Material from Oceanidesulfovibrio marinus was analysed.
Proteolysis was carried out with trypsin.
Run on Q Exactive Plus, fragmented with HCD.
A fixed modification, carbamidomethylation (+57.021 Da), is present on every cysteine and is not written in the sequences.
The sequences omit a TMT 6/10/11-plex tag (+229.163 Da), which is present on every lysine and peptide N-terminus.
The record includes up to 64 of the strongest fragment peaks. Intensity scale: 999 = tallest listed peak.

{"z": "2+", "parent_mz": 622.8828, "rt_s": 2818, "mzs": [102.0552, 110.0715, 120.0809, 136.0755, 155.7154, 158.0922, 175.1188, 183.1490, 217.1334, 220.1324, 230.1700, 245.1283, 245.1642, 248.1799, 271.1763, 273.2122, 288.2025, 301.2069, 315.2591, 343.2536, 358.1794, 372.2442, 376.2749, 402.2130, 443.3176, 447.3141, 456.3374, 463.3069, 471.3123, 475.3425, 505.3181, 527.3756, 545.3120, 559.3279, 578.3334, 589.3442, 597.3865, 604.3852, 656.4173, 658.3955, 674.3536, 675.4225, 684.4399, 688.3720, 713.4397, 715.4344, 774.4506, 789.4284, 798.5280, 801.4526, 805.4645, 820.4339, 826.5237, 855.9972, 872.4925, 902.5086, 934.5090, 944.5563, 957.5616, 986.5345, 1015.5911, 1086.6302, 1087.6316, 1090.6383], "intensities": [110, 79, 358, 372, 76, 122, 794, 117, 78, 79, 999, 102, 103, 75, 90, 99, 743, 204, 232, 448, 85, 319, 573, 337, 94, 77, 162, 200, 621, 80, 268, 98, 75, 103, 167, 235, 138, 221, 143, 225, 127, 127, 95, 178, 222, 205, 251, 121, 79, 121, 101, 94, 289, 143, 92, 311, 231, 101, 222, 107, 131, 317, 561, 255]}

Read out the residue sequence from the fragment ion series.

The precursor ion at m/z 622.8828 carries charge 2+, so its neutral mass is 1243.751 Da.

The y series is read from the C-terminus and starts from water plus a proton (19.018):
y1 175.1188: +156.1010 = R
y 589.3442: +414.2254 = an unassigned stretch
y 789.4284: +200.0842 = maybe A + E; order not shown
y 902.5086: +113.0802 = L/I
Last y -> MH+ (whole peptide): 342.25 = L/I with the terminal +229.16

b series (read from the N-terminus; start 1.007, a proton):
b1 343.2536: +342.2463 = L/I with the terminal +229.16
b2 456.3374: +113.0838 = L/I
b3 527.3756: +71.0382 = A
b4 656.4173: +129.0417 = E
b5 713.4397: +57.0224 = G
b6 826.5237: +113.0840 = L/I
What is left from the last b ion to MH+ less water: 400.22 = an unassigned stretch

b 826.5237 plus y 175.1188 differs from the neutral mass plus two protons by 244.12 = maybe F + P, or L/I + M; order not shown

The steps fix LLAEGL(244.12 Da)R, where a mass stands for residues that they leave open. I and L are not distinguished.

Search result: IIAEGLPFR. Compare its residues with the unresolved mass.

Gap 244.12 -> PF (244.121)
Peptide mass: 1243.749 Da (calculated).

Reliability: 0.99
Assignments: intact tag (230.1700); y1 (175.1188); b1 (343.2536); Imm-F (120.0809); y3-NH3 (402.2130); y8 (902.5086); b6 (826.5237); y5 (589.3442); a1 (315.2591); b5 (713.4397); b2 (456.3374); b4 (656.4173); y1-NH3 (158.0922); y7 (789.4284); Imm-E (102.0552); b3 (527.3756); a6 (798.5280)